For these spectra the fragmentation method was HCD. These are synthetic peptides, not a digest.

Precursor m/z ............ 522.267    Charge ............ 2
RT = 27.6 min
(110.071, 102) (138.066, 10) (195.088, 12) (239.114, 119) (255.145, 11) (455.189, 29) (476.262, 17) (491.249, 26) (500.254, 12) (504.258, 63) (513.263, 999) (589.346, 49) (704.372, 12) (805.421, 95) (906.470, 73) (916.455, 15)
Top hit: HTTDLGFPR
Confidence: 99%
Competing matches: none close
PTMs: none
Elemental formula: C46H70N14O14
Backbone bonds with an ion: 5 of 8
Precursor neutral mass: 1042.519 Da
Fragment matches:
m/z 110.071: immonium H
m/z 239.114: b2
m/z 255.145: y2-NH3
m/z 455.189: b4
m/z 476.262: y4
m/z 513.263: precursor-H2O++
m/z 589.346: y5
m/z 704.372: y6
m/z 805.421: y7
m/z 906.470: y8